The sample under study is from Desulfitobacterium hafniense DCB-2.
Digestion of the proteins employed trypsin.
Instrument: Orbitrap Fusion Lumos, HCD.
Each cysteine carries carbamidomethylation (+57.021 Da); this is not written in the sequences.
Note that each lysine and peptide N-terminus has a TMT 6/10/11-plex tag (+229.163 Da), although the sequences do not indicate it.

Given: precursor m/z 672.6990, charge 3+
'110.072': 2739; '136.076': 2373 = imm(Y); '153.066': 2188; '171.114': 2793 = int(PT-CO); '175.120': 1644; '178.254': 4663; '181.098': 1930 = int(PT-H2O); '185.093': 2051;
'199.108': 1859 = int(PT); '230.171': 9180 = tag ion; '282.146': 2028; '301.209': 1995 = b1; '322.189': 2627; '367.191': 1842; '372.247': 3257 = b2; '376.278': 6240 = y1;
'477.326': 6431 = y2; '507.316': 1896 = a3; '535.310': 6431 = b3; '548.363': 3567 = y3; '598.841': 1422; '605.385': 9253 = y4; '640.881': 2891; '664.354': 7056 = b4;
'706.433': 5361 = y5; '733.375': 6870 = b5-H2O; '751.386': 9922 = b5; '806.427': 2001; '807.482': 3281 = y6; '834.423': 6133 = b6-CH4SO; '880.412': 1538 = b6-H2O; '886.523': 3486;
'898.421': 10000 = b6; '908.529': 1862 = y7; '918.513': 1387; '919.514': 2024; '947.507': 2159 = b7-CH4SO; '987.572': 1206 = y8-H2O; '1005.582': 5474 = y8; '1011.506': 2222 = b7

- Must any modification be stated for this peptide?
  Yes. Modification entry: oxidation on M6.

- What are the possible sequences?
  AAYESM[Oxidation]IPTTTGATK [firm]